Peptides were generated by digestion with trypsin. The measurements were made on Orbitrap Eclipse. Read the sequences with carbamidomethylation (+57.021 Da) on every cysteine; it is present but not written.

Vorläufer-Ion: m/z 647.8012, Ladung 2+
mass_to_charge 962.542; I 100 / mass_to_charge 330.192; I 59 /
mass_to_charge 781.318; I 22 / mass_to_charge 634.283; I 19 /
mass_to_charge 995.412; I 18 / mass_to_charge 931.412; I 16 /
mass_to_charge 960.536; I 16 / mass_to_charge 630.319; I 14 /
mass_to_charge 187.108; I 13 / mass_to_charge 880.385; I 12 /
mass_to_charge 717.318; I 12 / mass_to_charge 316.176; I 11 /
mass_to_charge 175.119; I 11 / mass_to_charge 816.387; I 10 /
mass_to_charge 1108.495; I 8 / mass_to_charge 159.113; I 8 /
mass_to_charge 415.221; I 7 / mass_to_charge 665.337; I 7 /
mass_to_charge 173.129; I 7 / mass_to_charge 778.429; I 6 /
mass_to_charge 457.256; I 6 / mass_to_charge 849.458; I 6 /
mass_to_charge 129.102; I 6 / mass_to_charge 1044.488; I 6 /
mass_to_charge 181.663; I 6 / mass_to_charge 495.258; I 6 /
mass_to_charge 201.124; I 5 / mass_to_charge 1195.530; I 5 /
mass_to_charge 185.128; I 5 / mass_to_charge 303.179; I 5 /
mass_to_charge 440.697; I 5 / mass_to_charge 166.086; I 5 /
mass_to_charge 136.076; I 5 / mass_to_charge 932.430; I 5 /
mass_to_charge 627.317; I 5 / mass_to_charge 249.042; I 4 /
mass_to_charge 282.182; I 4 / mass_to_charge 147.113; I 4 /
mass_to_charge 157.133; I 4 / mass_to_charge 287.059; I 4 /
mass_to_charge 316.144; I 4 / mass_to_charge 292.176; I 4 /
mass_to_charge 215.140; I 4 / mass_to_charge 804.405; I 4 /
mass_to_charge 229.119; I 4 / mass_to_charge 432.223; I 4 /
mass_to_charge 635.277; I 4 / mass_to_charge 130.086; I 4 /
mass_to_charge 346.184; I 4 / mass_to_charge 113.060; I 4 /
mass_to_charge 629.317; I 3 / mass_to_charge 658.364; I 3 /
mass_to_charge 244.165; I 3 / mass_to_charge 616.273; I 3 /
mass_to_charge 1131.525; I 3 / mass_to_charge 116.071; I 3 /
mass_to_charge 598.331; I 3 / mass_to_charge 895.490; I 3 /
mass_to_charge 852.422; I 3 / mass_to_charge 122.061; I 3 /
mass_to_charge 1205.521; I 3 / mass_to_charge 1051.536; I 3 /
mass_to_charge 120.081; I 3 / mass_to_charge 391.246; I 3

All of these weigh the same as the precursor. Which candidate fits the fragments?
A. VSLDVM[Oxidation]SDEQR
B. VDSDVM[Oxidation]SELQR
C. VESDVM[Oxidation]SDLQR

A, which is VSLDVM[Oxidation]SDEQR.

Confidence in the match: 99%
Peak assignments: 175.119 y1, 303.179 y2, 432.223 y3, 634.283 y5, 781.318 y6, 880.385 y7, 440.697 y7^2, 995.412 y8, 1108.495 y9, 1195.530 y10, 187.108 b2, 415.221 b4, 616.273 y5-H2O, 717.318 y6-CH4SO, 816.387 y7-CH4SO, 931.412 y8-CH4SO, 1131.525 y10-CH4SO, 282.182 b3-H2O, 159.113 a2